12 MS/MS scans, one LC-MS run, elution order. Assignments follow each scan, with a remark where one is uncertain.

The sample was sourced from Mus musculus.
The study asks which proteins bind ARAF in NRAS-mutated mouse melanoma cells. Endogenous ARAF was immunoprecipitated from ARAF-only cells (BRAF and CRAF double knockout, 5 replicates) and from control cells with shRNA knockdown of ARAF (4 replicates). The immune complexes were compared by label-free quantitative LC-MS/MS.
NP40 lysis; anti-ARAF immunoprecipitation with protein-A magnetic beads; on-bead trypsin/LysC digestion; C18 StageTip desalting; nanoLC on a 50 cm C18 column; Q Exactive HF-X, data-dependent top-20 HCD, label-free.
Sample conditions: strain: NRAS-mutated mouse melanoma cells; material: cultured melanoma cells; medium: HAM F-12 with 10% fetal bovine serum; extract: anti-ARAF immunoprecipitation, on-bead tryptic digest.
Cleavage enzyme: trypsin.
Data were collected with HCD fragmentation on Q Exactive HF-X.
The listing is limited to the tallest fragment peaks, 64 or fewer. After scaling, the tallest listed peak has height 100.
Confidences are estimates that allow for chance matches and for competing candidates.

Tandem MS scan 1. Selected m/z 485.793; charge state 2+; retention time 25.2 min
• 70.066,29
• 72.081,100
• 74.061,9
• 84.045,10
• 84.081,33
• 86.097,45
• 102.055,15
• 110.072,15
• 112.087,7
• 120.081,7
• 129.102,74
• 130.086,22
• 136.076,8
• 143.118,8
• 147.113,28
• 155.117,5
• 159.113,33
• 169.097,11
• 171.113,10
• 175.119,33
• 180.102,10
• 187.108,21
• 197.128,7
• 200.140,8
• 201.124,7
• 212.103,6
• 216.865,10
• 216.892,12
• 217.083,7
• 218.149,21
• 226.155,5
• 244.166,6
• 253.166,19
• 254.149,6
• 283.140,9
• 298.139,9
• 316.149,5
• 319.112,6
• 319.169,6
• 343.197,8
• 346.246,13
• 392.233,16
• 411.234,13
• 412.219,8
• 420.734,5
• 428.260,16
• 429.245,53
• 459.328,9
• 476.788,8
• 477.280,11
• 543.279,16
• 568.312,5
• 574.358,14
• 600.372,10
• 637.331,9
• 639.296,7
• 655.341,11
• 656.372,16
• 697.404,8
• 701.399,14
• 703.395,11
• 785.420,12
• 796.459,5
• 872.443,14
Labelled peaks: {"72.081": "imm(V)", "429.245": "y8^2+", "86.097": "imm(L/I)", "175.119": "y1", "70.066": "imm(P)", "253.166": "b2-NH3", "428.260": "y4", "701.399": "y7", "411.234": "y4-NH3", "477.280": "precursor-NH3^2+", "476.788": "precursor-H2O^2+", "697.404": "b7", "112.087": "imm(R-NH3)", "254.149": "internal VPG", "420.734": "y8-NH3^2+", "796.459": "b8"}
Peptide matches: {"LRSSVPGVR": 0.40, "KPGQKEKR": 0.15}
More than one peptide fits the precursor and some of the fragments.
Probable second peptide in the scan: TPKGPSSVEDIKAK/3 at m/z 486.27, with y1 147.113, y2 218.149, y3 346.246, y4 459.328, b6 568.312, y5 574.358, b7 655.341, y6 703.395

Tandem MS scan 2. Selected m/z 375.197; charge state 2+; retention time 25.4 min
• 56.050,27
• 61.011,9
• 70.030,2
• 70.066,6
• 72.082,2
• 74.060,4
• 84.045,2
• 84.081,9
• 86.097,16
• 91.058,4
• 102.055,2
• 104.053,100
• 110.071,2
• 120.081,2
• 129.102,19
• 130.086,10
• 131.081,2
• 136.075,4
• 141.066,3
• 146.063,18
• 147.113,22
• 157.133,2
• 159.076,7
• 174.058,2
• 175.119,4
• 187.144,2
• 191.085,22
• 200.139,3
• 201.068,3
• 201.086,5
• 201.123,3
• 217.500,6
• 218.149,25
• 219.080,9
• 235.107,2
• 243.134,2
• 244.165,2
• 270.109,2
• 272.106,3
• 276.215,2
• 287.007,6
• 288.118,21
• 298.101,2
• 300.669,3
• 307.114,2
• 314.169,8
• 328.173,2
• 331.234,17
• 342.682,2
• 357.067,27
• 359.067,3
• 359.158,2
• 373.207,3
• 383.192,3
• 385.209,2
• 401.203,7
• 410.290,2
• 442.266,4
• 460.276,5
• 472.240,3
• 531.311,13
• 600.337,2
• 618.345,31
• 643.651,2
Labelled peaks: {"104.053": "imm(M)", "618.345": "y6", "218.149": "y2", "191.085": "a2", "147.113": "y1", "288.118": "internal SAE", "129.102": "y1-H2O", "331.234": "y3", "86.097": "imm(L/I)", "531.311": "y5", "130.086": "y1-NH3", "219.080": "b2", "84.081": "imm(K-NH3)", "314.169": "internal AEL", "401.203": "internal SAEL", "159.076": "internal SA", "201.086": "internal AE", "460.276": "y4", "442.266": "y4-H2O", "141.066": "internal SA-H2O", "272.106": "b3-H2O", "200.139": "y2-H2O", "201.123": "y2-NH3", "300.669": "y6-H2O^2+", "201.068": "b2-H2O", "243.134": "internal EL", "600.337": "y6-H2O", "102.055": "imm(E)", "385.209": "internal AELA", "84.045": "imm(E-H2O)", "270.109": "internal SAE-H2O", "131.081": "internal SA-CO"}
Peptide matches: {"MSAELAK": 0.95}

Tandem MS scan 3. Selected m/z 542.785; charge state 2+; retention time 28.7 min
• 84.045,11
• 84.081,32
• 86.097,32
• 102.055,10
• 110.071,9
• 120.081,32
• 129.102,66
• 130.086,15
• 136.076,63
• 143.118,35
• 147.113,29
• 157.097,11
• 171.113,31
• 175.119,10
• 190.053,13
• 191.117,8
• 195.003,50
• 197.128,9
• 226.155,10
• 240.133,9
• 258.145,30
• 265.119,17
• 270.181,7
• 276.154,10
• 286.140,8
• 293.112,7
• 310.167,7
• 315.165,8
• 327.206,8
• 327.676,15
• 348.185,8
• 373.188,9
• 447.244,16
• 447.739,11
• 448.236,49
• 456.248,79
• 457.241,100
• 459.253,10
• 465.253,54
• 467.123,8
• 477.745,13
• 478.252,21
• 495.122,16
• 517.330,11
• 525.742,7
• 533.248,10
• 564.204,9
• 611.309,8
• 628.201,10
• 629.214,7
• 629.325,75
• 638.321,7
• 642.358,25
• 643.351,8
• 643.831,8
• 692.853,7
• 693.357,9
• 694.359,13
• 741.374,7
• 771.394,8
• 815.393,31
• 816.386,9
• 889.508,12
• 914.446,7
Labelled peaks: nothing assigned
Peptide matches: not identified

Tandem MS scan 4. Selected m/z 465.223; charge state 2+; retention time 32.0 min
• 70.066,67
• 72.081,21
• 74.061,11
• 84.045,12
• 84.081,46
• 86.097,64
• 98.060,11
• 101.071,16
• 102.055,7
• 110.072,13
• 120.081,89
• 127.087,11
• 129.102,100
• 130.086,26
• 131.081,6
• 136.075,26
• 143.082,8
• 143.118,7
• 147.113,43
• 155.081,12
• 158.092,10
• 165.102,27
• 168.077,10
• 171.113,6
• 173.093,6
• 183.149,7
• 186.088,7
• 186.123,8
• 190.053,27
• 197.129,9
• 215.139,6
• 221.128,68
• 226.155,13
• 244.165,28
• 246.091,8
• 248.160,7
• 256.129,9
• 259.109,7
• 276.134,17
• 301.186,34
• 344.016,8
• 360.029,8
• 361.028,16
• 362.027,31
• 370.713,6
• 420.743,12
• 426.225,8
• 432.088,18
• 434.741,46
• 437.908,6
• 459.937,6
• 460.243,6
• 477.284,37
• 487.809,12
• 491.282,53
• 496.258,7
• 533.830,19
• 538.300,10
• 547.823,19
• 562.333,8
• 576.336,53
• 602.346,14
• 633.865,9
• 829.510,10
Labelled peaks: nothing assigned
Peptide matches: no peptide assigned

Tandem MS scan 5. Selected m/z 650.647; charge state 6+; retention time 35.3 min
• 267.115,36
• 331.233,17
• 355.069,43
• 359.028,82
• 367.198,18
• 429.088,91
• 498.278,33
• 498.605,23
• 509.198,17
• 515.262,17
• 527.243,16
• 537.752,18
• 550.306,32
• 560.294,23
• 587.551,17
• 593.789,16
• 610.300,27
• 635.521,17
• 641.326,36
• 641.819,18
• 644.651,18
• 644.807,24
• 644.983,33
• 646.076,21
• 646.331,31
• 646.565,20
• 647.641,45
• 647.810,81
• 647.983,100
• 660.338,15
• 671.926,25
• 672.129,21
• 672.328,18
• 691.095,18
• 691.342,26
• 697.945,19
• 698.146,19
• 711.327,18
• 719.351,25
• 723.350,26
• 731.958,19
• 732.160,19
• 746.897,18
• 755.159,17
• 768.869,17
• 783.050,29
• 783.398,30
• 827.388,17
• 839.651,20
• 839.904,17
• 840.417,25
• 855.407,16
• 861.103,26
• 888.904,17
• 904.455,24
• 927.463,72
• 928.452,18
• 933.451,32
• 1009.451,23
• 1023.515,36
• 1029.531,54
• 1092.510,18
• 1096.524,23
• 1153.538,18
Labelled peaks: nothing assigned
Peptide matches: unassigned

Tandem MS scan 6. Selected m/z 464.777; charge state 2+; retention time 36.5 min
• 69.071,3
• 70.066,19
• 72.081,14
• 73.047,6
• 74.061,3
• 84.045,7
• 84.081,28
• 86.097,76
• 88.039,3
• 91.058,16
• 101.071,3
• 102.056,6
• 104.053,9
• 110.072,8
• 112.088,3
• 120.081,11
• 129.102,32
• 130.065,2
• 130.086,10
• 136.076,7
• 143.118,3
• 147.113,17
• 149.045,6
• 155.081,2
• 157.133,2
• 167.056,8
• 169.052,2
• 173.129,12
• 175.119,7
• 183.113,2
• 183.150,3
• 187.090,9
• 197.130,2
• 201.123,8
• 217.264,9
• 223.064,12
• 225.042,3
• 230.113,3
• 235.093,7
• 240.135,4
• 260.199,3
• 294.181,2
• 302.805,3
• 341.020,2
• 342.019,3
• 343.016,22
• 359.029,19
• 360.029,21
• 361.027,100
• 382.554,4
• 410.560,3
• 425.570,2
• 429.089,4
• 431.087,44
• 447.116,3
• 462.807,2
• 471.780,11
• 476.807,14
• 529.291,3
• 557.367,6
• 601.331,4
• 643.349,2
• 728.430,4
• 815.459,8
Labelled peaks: {"86.097": "imm(L/I)", "129.102": "y1-H2O", "84.081": "imm(K-NH3)", "70.066": "imm(P)", "147.113": "y1", "173.129": "a2", "130.086": "y1-NH3", "201.123": "b2", "815.459": "y8", "557.367": "y5", "240.135": "b3-H2O", "728.430": "y7", "260.199": "y2", "183.113": "b2-H2O"}
Peptide matches: {"ISGNPSLIK": 0.80}

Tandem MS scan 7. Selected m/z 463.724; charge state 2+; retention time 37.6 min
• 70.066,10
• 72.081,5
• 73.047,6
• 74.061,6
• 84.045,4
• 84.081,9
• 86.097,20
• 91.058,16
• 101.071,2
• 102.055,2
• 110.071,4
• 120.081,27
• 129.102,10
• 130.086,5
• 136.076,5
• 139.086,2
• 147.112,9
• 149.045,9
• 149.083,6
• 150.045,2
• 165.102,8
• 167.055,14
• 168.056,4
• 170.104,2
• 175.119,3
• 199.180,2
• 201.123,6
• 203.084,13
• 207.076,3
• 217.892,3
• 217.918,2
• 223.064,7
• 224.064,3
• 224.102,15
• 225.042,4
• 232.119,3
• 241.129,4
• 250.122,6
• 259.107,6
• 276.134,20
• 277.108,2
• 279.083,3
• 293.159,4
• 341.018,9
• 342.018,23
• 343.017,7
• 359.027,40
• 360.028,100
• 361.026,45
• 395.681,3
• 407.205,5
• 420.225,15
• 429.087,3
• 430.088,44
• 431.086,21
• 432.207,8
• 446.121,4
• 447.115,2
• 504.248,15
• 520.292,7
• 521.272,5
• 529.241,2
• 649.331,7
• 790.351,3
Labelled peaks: nothing assigned
Peptide matches: no peptide assigned

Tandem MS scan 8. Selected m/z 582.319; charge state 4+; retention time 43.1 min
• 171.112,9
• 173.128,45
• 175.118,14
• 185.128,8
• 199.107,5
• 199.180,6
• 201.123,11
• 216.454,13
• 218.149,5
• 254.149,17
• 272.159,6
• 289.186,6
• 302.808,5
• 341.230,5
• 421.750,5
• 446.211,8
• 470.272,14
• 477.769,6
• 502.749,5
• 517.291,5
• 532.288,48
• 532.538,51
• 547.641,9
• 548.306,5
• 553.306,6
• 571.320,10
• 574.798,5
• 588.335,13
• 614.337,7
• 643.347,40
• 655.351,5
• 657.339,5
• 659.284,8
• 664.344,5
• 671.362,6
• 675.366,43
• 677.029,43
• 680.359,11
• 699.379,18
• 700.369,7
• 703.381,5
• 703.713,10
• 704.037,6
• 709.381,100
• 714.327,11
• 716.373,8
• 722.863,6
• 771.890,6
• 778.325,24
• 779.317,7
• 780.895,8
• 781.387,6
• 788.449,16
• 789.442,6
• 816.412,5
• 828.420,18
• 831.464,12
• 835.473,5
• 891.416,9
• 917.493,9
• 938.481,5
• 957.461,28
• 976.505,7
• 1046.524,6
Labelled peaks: nothing assigned
Peptide matches: no peptide assigned

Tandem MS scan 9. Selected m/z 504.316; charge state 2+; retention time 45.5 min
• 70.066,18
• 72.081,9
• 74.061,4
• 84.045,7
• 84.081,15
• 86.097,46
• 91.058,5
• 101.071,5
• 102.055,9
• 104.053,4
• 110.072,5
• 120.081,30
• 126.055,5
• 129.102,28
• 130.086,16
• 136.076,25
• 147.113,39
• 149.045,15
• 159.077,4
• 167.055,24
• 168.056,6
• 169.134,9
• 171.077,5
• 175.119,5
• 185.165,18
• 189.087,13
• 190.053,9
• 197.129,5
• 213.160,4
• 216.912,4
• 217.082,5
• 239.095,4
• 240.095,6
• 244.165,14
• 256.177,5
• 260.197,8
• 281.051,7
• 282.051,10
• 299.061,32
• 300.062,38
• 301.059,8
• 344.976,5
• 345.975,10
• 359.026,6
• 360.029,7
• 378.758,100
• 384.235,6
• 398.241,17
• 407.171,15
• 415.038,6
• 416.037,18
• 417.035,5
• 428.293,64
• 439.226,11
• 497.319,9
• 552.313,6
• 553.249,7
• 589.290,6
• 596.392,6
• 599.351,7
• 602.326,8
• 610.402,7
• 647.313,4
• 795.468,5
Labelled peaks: {"86.097": "imm(L/I)", "147.113": "y1", "129.102": "y1-H2O", "70.066": "imm(P)", "185.165": "a2", "398.241": "y7^2+", "130.086": "y1-NH3", "84.081": "imm(K-NH3)", "244.165": "y2", "439.226": "internal PVNQ", "72.081": "imm(V)", "84.045": "imm(Q-NH3)", "599.351": "y5", "552.313": "internal PVNQI", "795.468": "y7", "101.071": "imm(Q)", "213.160": "b2"}
Peptide matches: {"LVPVNQIPK": 0.50}

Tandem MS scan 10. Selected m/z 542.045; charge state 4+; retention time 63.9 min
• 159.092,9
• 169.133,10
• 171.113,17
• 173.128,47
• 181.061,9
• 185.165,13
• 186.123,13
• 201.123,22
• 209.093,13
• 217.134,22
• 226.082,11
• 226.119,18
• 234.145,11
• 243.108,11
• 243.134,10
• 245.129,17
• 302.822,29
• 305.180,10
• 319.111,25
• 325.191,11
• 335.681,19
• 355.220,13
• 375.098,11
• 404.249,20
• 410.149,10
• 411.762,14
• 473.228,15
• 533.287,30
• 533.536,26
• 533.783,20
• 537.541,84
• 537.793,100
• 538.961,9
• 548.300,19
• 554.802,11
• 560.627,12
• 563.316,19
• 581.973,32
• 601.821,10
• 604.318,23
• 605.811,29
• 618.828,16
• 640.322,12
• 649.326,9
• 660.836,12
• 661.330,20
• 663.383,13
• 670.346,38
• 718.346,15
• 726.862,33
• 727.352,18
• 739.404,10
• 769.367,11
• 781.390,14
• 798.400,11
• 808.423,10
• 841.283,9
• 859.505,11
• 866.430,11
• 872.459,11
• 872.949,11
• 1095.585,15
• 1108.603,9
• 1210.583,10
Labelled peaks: {"537.793": "precursor-NH3^4+", "537.541": "precursor-H2O^4+", "670.346": "y6", "533.287": "y5", "404.249": "y4", "335.681": "y6^2+", "618.828": "b10-H2O^2+", "781.390": "y7-NH3", "640.322": "y11-H2O^2+", "872.459": "b14-H2O^2+", "234.145": "y2", "872.949": "b14-NH3^2+", "554.802": "b9-H2O^2+", "798.400": "y7", "739.404": "b12-H2O^2+", "808.423": "b13-NH3^2+", "305.180": "y3", "1108.603": "b9-H2O", "649.326": "y11^2+"}
Peptide matches: {"EDKIRLLEEQLQHEVASK": 0.90}

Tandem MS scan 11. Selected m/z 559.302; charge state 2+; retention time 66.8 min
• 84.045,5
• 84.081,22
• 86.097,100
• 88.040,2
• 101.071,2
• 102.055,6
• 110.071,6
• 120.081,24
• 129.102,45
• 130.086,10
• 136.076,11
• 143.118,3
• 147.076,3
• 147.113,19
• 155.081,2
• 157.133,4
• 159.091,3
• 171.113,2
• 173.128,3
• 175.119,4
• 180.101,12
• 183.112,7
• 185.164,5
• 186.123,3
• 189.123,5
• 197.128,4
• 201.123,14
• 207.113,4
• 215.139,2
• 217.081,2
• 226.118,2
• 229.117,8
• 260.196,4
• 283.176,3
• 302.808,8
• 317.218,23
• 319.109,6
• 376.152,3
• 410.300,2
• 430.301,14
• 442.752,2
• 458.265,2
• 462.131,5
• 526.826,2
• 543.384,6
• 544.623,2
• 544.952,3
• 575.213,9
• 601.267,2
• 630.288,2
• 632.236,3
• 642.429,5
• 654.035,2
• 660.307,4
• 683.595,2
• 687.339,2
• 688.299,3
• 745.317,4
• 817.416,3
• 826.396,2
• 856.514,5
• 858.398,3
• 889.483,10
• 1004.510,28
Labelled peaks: {"86.097": "imm(L/I)", "129.102": "y1-H2O", "1004.510": "y9", "84.081": "imm(K-NH3)", "147.113": "y1", "430.301": "y4", "201.123": "a2", "130.086": "y1-NH3", "889.483": "y8", "229.117": "b2", "102.055": "imm(E)", "84.045": "imm(E-H2O)", "260.196": "y2", "858.398": "b8", "143.118": "internal AV-CO", "688.299": "b6", "171.113": "internal AV", "88.040": "imm(D)"}
Peptide matches: {"LDNICEAVLK": 0.35}

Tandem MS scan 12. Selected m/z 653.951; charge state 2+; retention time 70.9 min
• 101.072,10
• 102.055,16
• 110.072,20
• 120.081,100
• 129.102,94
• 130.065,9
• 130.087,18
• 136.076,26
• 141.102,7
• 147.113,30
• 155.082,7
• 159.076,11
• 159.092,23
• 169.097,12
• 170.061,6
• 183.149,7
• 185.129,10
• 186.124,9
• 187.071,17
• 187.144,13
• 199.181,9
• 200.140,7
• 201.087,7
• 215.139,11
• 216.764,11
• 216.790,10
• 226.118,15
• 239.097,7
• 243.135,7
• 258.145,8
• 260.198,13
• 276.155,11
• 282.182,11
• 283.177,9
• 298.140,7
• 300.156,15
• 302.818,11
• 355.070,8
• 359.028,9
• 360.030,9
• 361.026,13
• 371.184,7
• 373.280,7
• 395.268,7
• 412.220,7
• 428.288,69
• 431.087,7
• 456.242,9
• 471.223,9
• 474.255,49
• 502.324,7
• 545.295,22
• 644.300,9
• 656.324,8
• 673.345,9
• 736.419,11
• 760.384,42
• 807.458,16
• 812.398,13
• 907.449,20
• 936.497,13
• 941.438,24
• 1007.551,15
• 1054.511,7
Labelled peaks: {"129.102": "y1-H2O", "147.113": "y1", "130.087": "y1-NH3", "260.198": "y2", "101.072": "imm(Q)", "373.280": "y3"}
Peptide matches: {"KLVPQLVRILK": 0.25}
Probable second peptide in the scan: WDKVDPAELFSQAPTEK/3 at m/z 654.33, with y2 276.155, y4 474.255, y5 545.295, b5 644.300, y7 760.384, b7 812.398, y8 907.449, b8 941.438